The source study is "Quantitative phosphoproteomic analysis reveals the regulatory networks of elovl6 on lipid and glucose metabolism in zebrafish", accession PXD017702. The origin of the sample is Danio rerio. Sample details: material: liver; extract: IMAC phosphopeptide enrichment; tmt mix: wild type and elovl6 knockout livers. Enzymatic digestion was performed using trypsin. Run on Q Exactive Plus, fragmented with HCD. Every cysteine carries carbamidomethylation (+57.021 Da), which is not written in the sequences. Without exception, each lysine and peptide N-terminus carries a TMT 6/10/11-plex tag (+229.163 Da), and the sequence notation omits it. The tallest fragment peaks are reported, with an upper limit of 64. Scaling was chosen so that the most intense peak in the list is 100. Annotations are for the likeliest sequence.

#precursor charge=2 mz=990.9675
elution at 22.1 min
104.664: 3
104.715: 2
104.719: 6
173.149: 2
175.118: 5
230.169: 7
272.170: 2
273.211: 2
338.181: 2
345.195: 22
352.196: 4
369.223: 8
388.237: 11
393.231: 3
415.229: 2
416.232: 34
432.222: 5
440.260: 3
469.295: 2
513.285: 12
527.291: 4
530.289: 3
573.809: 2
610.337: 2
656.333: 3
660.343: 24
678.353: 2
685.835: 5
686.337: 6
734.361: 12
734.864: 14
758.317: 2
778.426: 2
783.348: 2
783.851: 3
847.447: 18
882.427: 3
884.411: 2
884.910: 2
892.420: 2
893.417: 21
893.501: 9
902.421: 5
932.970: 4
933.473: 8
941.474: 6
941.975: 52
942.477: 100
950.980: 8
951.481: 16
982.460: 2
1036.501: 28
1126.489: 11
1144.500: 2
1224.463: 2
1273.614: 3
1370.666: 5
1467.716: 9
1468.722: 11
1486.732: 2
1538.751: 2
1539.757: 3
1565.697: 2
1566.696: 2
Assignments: y1 175.118, y2 272.170, y3 369.223, y4 440.260, y5 527.291, y6 656.333, y8 882.427, y10 1036.501, y15 1565.697, y15^2 783.348, b1 345.195, b2 416.232, b3 513.285, b4 610.337, b6 778.426, y3-17 352.196, y13-98 1273.614, y14-98 1370.666, y14-98^2 685.835, y15-98 1467.716, y15-98^2 734.361, y16-98 1538.751, b7-98 847.447, a2 388.237, prec-98^2 941.975, tag ion 230.169, y14-98^2 isotope 686.337, y15-98^2 isotope 734.864, y15^2 isotope 783.851, prec-98^2 isotope 942.477, y15-98 isotope 1468.722, y16-98 isotope 1539.757, y15 isotope 1566.696
Hits: {"DAPPPAS[+79.9663]PGPEESAPPR": "99%"}
Modifications: phosphorylation on S7
Chemical formula: C80[13C]4H131N21[15N]O31P
Calculated mass: 1979.9193 Da
Error: +0.6 ppm
Bond coverage: 13 of 16
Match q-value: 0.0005
Species: Danio rerio